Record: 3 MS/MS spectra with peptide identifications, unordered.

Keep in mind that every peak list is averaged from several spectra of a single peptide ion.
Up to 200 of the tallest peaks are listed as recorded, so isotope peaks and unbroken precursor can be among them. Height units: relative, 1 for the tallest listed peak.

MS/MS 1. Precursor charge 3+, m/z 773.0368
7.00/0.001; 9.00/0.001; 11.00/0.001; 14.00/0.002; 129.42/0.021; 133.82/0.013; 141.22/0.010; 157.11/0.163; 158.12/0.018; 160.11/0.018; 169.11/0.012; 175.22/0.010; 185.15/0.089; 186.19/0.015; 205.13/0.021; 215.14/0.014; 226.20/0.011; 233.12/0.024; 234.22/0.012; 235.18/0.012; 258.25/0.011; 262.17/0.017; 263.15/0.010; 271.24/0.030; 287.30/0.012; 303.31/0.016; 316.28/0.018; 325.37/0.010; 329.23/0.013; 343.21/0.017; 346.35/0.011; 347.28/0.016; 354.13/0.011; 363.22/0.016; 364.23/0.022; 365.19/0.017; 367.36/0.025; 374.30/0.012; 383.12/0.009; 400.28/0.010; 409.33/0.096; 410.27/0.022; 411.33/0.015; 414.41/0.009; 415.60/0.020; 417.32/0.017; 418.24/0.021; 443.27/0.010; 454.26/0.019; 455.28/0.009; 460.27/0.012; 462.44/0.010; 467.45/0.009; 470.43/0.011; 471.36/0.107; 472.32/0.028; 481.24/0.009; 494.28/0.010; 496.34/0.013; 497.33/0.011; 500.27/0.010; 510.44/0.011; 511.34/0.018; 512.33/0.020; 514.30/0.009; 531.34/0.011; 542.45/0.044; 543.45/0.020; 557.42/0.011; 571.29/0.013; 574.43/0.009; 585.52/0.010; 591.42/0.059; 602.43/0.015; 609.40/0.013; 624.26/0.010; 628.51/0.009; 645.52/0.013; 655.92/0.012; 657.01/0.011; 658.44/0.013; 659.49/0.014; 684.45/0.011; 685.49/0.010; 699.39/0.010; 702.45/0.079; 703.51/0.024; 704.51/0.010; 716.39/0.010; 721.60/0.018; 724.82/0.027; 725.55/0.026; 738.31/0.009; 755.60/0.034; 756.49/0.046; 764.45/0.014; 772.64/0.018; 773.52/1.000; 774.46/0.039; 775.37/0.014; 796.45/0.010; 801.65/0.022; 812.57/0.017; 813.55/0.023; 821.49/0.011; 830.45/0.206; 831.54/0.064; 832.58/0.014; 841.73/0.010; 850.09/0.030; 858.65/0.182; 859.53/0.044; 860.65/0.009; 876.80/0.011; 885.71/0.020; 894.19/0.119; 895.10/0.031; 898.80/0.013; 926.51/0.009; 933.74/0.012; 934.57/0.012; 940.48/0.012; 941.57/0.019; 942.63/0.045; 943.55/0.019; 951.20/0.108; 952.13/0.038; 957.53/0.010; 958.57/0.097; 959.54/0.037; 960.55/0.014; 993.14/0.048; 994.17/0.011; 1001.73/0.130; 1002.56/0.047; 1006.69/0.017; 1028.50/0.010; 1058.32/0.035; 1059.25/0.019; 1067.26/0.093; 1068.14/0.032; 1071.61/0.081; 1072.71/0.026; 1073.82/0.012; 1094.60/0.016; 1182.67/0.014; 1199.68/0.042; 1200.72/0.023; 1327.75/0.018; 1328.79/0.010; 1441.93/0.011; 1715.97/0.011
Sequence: AIMTNAGGC[Carbamidomethyl]NQQLQGAC[Carbamidomethyl]APARK
Match probability: 0.99
Modified residues: carbamidomethylation on C9 and carbamidomethylation on C17
Fragment ions:
* 157.11 = a2+
* 185.15 = b2+
* 303.31 = y2+
* 316.28 = b3+
* 374.30 = y3+
* 417.32 = b4+
* 471.36 = y4+
* 472.32 = y4+ iso1
* 514.30 = b5-NH3+
* 531.34 = b5+
* 542.45 = y5+
* 543.45 = y5+ iso1
* 602.43 = b6+
* 659.49 = b7+
* 684.45 = y6-H2O+
* 699.39 = b8-NH3+
* 702.45 = y6+
* 703.51 = y6+ iso1
* 716.39 = b8+
* 721.60 = y13++
* 756.49 = y7-NH3+
* 801.65 = y14++
* 812.57 = y8-H2O+
* 813.55 = y8-NH3+
* 830.45 = y8+
* 831.54 = y8+ iso1
* 858.65 = y16++
* 894.19 = y17++
* 941.57 = y9-NH3+
* 951.20 = y18++
* 958.57 = y9+
* 959.54 = y9+ iso1
* 1001.73 = y19++
* 1067.26 = y20++
* 1071.61 = y10+
* 1072.71 = y10+ iso1
* 1182.67 = y11-NH3+
* 1199.68 = y11+
* 1200.72 = y11+ iso1
* 1327.75 = y12+
* 1328.79 = y12+ iso1
* 1441.93 = y13+
* 1715.97 = y16+

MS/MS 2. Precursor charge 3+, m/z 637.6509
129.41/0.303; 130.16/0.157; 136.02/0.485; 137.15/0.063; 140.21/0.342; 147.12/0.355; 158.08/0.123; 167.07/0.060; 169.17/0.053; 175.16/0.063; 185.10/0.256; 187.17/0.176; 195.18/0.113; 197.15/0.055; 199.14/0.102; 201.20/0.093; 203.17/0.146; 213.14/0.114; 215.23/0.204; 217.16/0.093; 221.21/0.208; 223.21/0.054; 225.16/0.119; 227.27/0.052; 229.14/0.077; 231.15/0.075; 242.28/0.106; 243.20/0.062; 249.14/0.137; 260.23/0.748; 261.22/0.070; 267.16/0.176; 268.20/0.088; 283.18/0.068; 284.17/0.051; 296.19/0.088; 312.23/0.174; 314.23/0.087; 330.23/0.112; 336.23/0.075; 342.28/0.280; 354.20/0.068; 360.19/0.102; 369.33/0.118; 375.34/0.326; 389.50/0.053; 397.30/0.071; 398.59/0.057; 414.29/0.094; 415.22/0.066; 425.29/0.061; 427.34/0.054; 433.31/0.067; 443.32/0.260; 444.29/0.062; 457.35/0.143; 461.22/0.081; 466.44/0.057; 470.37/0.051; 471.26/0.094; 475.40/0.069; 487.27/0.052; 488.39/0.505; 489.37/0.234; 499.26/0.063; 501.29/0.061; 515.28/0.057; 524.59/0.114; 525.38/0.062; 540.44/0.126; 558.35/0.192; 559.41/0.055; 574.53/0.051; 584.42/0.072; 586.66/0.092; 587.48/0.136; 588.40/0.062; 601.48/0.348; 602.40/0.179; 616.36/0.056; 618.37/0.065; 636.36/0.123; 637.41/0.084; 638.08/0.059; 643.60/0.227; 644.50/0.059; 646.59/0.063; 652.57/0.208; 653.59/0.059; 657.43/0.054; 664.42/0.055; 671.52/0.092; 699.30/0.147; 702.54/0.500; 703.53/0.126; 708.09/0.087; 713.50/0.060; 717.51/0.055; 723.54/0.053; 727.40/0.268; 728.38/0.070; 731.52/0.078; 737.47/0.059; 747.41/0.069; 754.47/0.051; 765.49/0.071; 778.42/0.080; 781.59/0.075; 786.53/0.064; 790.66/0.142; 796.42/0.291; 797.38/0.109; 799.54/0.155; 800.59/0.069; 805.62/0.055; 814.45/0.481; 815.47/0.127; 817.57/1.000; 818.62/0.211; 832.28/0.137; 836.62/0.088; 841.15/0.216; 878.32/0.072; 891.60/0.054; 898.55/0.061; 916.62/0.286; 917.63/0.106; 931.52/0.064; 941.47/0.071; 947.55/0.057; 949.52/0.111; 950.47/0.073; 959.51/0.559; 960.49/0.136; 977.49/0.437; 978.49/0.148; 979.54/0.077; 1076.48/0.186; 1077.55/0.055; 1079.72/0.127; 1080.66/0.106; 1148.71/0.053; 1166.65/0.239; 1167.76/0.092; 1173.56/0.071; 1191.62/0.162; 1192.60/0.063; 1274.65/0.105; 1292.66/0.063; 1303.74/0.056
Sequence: ETTFEHSYVDTLLDIK
Match probability: 0.99
Modified residues: none
Fragment ions:
* 136.02 = immonium Y
* 147.12 = y1+
* 203.17 = a2+
* 213.14 = b2-H2O+
* 231.15 = b2+
* 242.28 = y2-H2O+
* 260.23 = y2+
* 314.23 = b3-H2O+
* 375.34 = y3+
* 470.37 = y4-H2O+
* 488.39 = y4+
* 540.44 = y9++
* 601.48 = y5+
* 602.40 = y5+ iso1
* 652.57 = y11++
* 702.54 = y6+
* 703.53 = y6+ iso1
* 727.40 = b6-H2O+
* 728.38 = b6-H2O+ iso1
* 790.66 = y13++
* 799.54 = y7-H2O+
* 814.45 = b7-H2O+
* 815.47 = b7-H2O+ iso1
* 817.57 = y7+
* 818.62 = y7+ iso1
* 841.15 = y14++
* 891.60 = y15++
* 916.62 = y8+
* 917.63 = y8+ iso1
* 977.49 = b8-H2O+
* 978.49 = b8-H2O+ iso1
* 1079.72 = y9+
* 1080.66 = y9+ iso1
* 1148.71 = y10-H2O+
* 1166.65 = y10+
* 1167.76 = y10+ iso1
* 1191.62 = b10-H2O+
* 1192.60 = b10-H2O+ iso1
* 1292.66 = b11-H2O+
* 1303.74 = y11+

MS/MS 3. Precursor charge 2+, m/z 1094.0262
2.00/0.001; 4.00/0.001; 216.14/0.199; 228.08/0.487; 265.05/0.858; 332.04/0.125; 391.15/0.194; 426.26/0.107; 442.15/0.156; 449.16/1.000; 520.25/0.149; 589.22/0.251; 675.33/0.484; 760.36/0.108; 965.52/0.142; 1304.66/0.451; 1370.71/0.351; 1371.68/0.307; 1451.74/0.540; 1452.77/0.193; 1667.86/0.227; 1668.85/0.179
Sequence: EYVQSEFDSVQAEIISTNK
Match probability: 0.90
Modified residues: none
Fragment ions:
* 265.05 = a2+
* 449.16 = y4+
* 520.25 = b4+
* 589.22 = b5-H2O+
* 675.33 = y6+
* 1304.66 = y12+
* 1451.74 = y13+
* 1452.77 = y13+ iso1
* 1667.86 = y15+
* 1668.85 = y15+ iso1

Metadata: The sample analysed here came from Zea mays. Acquired with HCD fragmentation. The fragment scans are low resolution (about ±0.5 m/z).